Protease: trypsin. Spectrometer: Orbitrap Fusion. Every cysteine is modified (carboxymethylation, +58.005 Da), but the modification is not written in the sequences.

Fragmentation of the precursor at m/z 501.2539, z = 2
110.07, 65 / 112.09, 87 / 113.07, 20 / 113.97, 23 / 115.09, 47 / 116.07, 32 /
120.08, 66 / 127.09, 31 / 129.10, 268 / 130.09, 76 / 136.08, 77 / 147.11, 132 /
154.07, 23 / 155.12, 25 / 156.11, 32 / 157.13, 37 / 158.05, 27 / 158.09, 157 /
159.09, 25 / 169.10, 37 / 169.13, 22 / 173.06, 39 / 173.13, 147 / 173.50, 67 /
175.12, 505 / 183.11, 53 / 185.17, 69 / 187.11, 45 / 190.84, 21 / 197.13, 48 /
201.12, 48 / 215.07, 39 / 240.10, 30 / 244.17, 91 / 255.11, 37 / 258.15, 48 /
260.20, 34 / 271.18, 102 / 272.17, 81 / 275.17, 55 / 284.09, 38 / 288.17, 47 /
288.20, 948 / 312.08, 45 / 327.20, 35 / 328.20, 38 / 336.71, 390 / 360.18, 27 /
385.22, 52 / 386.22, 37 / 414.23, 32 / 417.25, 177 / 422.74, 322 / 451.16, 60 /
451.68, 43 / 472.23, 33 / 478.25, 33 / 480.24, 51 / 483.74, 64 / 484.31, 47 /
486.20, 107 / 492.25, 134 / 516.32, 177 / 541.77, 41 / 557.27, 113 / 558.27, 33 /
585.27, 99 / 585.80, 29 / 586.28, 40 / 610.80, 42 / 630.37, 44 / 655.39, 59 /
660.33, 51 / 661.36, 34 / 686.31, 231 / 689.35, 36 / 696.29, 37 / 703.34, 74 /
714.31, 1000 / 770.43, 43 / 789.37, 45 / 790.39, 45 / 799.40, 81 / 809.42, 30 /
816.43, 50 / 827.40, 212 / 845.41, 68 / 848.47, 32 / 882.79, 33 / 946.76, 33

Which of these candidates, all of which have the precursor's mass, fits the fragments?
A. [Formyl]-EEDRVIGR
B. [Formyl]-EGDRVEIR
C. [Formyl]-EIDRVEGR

Option: B; peptide: [Formyl]-EGDRVEIR. Matches among the b and y ions: 4 for A, 12 for B and 4 for C.

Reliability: 0.85
Fragment matches:
- imm. R-NH3, 112.09
- b1, 158.05
- y1-NH3, 158.09
- GD internal, 173.06
- y1, 175.12
- b2, 215.07
- y2-NH3, 271.18
- y2, 288.20
- b3-H2O, 312.08
- y5-NH3 2+, 328.20
- y5 2+, 336.71
- y6-H2O 2+, 385.22
- y7-NH3 2+, 414.23
- y3, 417.25
- y7 2+, 422.74
- b4, 486.20
- prec-H2O 2+, 492.25
- y4, 516.32
- a5, 557.27
- b5, 585.27
- y5-NH3, 655.39
- a6, 686.31
- b6-H2O, 696.29
- b6, 714.31
- y6-NH3, 770.43
- a7, 799.40
- b7, 827.40